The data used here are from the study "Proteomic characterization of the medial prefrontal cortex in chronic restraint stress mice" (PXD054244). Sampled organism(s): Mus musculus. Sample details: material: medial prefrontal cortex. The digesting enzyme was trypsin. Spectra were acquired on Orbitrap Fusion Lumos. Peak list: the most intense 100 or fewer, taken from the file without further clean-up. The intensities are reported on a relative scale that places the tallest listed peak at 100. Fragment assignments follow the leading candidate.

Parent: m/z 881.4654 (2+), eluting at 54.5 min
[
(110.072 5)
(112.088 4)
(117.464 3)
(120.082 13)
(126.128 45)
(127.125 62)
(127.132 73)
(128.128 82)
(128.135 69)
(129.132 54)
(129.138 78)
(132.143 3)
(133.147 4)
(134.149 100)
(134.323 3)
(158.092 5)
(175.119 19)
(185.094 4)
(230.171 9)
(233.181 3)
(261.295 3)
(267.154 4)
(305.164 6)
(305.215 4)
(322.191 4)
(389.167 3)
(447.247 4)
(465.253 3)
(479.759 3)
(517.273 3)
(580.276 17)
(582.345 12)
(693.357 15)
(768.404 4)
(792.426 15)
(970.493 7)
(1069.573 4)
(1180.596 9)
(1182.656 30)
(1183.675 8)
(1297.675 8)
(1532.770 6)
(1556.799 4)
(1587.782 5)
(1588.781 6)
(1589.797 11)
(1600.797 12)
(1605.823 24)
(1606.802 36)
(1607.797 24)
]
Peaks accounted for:
m/z 112.088: imm. R-NH3
m/z 120.082: imm. F
m/z 126.128: reporter
m/z 127.125: reporter
m/z 127.132: reporter
m/z 128.128: reporter
m/z 128.135: reporter
m/z 129.132: reporter
m/z 129.138: reporter
m/z 132.143: reporter
m/z 133.147: reporter
m/z 134.149: reporter
m/z 158.092: y(1)-NH3
m/z 175.119: y(1)
m/z 305.164: y(2)-NH3
m/z 305.215: cleaved tag
m/z 322.191: y(2)
m/z 389.167: int(TTGE)
m/z 465.253: b(1)
m/z 580.276: b(2)
m/z 582.345: y(4)
m/z 693.357: b(3)
m/z 768.404: y(6)
m/z 792.426: b(4)
m/z 970.493: y(8)
m/z 1069.573: y(9)
m/z 1180.596: b(8)
m/z 1182.656: y(10)
m/z 1297.675: y(11)
m/z 1587.782: b(11)
m/z 1588.781: b(11) 13C
m/z 1589.797: b(11) 13C2
Possible peptides:
- [+304.2071]-C[+57.0215]DLVTTGELFFR 99%
Molecular formula: C73[13C]7H125N17[15N]2O23S | Calculated monoisotopic mass: 1760.9092 Da | Intensity explained: 83% | Cleavages seen: 8 of 11 | Source protein: Glutamate receptor ionotropic, NMDA 1 (Grin1, P35438) | Taxon: Mus musculus | Precursor neutral mass: 1760.916 Da